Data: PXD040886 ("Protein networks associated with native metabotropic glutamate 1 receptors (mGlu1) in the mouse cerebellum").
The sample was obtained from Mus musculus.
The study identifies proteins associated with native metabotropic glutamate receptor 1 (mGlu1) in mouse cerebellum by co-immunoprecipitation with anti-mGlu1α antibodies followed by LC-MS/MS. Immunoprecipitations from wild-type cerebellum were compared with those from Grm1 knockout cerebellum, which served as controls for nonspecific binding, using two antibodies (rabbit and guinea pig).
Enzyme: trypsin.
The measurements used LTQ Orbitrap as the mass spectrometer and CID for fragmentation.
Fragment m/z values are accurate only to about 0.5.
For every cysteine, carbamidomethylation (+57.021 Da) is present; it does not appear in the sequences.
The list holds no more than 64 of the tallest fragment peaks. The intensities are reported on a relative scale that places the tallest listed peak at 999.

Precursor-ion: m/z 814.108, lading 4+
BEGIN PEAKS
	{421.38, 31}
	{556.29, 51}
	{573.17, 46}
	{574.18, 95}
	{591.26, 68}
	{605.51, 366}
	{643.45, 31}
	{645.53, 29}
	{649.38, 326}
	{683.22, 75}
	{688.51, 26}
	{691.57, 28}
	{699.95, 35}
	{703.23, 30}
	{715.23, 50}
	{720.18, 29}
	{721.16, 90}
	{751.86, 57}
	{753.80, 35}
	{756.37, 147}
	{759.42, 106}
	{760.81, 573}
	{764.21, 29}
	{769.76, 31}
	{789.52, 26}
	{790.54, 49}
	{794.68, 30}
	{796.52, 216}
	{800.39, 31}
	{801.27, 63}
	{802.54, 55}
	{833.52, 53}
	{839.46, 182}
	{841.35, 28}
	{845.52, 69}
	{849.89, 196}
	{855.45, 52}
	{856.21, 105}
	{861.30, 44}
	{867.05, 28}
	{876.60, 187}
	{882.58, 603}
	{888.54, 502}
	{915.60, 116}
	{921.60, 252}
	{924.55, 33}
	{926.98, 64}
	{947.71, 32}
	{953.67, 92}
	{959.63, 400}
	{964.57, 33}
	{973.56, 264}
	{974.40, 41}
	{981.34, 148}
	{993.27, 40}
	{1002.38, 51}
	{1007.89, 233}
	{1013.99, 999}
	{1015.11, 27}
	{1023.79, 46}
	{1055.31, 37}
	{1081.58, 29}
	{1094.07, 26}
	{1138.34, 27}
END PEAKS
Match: TLYNVEEEDNTPSTHFS(ph)PPSSPSM(ox)VVHR, probability 75%; or TLYNVEEEDNTPS(ph)THFSPPSSPSM(ox)VVHR, probability 5%; or TLYNVEEEDNT(ph)PSTHFSPPSSPSM(ox)VVHR, probability 5%
Positional isomers that this scan does not fully resolve.
Source protein: Metabotropic glutamate receptor 1 (Grm1, P97772)
Protein's organism: Mus musculus
Precursor neutral mass: 3252.403 Da
Interpreted peaks (first sequence): b5-NH3 (574.18); b5 (591.26); y11^2 (605.51); y17^3 (649.38); y19^3 (721.16); y20^3 (759.42); y7 (841.35); y23^3 (888.54); y24^3 (921.60); y25^3 (959.63); y17^2 (973.56); y26^3 or b17-H2O^2 (1013.99)